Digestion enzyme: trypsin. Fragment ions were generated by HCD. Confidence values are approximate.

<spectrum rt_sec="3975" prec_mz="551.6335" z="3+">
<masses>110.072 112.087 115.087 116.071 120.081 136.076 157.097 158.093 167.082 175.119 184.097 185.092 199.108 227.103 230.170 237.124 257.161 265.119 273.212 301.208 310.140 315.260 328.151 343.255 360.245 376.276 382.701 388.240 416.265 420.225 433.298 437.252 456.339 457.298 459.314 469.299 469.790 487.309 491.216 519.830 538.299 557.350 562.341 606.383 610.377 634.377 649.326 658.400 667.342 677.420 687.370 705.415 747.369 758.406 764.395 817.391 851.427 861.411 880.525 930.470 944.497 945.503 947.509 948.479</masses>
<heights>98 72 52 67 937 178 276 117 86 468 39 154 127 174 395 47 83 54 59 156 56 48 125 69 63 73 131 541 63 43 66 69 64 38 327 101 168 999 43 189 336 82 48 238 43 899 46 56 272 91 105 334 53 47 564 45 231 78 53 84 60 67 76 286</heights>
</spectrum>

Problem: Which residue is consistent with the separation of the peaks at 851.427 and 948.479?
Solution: gap=97.052; residue=proline (P); residue mass=97.053

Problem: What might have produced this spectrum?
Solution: (tmt)-ASVFAPSPETYVR
Estimated confidence: 99%

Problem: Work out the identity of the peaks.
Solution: 487.31 b3, 120.08 immonium F, 634.38 b4, 764.40 y6, 388.24 b2, 175.12 y1, 230.17 whole tag, 538.30 y4, 705.42 b5, 459.31 a3, 948.48 y8, 157.10 internal-PS-CO, 667.34 y5, 606.38 a4, 851.43 y7, 136.08 immonium Y, 227.10 internal-PE, 301.21 b1, 185.09 internal-PS, 382.70 y6++, 199.11 internal-PE-CO, 328.15 internal-PET, 158.09 y1-NH3, 469.30 b3-H2O, 677.42 a5, 167.08 internal-PS-H2O, 930.47 y8-H2O, 257.16 y2-NH3, 112.09 immonium R-NH3, 437.25 y3, 360.25 a2, 273.21 a1, 310.14 internal-PET-H2O, 265.12 internal-TY, 747.37 y6-NH3, 237.12 internal-TY-CO, 649.33 y5-H2O, 491.22 internal-PETY, 420.23 y3-NH3

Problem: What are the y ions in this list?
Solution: y1, y3, y4, y5, y6, y7 and y8.

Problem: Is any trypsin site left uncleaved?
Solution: No missed cleavages.